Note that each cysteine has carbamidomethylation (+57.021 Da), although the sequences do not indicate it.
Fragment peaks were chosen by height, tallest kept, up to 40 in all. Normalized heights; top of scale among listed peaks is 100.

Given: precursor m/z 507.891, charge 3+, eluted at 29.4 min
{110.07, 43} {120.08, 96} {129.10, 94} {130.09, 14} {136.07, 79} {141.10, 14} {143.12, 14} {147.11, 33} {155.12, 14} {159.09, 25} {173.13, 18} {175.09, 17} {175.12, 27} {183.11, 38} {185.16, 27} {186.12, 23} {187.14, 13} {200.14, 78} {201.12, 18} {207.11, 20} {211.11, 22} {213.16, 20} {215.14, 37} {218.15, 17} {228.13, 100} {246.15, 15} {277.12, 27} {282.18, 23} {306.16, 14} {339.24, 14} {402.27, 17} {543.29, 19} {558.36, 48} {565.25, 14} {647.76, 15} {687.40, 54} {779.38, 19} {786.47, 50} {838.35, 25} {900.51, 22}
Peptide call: unassigned
Precursor neutral mass: 1520.651 Da

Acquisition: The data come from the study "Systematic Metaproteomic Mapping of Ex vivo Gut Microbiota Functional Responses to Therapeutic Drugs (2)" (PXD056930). Sample details: organism: human gut metagenome; material: feces (ex vivo cultured gut microbiota). The digest was prepared with trypsin. Acquired on Orbitrap Exploris 480 with HCD.